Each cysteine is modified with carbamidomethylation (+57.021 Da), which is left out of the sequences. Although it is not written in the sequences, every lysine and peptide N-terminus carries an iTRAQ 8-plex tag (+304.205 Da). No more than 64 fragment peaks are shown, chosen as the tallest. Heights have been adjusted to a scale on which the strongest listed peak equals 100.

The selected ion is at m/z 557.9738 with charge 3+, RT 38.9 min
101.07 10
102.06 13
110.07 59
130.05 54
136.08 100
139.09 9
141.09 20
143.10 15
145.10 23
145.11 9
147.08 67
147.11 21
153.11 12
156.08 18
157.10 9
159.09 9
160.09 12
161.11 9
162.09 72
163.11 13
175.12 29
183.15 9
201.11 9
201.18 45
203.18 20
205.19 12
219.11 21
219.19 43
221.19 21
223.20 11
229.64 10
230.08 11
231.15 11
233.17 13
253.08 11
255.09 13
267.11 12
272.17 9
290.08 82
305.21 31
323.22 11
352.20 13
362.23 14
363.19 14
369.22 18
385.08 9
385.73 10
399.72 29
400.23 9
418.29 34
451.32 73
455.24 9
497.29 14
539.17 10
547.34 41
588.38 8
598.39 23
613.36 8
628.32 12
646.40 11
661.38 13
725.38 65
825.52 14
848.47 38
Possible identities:
#1 IEVSDVPMQPPR (99%)
Modified residues: only the fixed ones; Formula: C66[13C]7H122N19[15N]O22S; Precursor mass error: +1.6 ppm; Bonds covered: 10 of 11; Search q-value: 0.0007; Source protein: I-connectin (C7M84_016129, A0A3R7NSY1); Location: 2157-2168; Protein's organism: Penaeus vannamei
Matched peaks: 175.12 is y1 | 272.17 is y2 | 369.22 is y3 | 497.29 is y4 | 628.32 is y5 | 725.38 is y6 | 363.19 is y6(2+) | 418.29 is b1 | 547.34 is b2 | 646.40 is b3 | 848.47 is b5 | 352.20 is y3-17 | 101.07 is imm. Q | 102.06 is imm. E

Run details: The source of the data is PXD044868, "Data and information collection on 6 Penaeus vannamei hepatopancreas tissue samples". The sample was obtained from Penaeus vannamei. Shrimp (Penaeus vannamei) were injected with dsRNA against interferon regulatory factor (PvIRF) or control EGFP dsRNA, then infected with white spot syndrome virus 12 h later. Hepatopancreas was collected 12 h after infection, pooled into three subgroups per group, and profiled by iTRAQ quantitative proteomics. Peptides were generated by digestion with trypsin. The data come from Q Exactive HF.